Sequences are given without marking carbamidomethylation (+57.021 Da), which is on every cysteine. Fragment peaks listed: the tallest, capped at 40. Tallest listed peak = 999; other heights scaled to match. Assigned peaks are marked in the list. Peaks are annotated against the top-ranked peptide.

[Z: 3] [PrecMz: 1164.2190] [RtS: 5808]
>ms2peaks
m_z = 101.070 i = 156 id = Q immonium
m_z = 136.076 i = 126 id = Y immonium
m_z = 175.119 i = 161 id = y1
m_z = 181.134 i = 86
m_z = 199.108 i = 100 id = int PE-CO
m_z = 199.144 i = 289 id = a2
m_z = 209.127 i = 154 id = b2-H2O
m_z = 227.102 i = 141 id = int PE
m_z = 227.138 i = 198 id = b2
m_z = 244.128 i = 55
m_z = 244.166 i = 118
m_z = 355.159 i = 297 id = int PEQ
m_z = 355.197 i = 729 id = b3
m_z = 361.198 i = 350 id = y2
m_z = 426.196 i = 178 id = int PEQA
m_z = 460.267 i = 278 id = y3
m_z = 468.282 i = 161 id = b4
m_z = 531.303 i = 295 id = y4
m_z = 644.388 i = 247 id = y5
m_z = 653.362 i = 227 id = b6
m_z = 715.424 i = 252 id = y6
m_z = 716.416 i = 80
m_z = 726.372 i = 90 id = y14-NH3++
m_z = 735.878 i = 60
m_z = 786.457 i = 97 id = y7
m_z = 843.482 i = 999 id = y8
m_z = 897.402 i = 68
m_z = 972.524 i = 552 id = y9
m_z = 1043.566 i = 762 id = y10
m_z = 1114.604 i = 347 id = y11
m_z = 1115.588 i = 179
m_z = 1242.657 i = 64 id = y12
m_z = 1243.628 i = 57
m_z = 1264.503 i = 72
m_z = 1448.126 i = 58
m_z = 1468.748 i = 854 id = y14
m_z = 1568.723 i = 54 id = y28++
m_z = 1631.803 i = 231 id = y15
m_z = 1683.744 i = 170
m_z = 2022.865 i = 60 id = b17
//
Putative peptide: [Acetyl]-ALQLQGMYEVHVDSMDYPEQAAEGAALAVWR (prob. 85%)
Mods: acetylation on the N-terminus | Formula: C154H232N40O49S2 | Calculated monoisotopic mass: 3489.6333 Da | Mass error: +0.5 ppm | Explained intensity: 89% | Cleavages seen: 18 of 30 | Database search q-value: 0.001 | Order taken from the database: A1-L2, Q5-G6, M7-D16, P18-E19

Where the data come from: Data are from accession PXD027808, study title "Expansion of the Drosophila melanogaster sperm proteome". Sample species: Drosophila melanogaster. Recorded for this sample: strain: w1118; material: sperm from seminal vesicles; time: 7 days old; medium: cornmeal medium. Protease: trypsin. MS instrument: Q Exactive.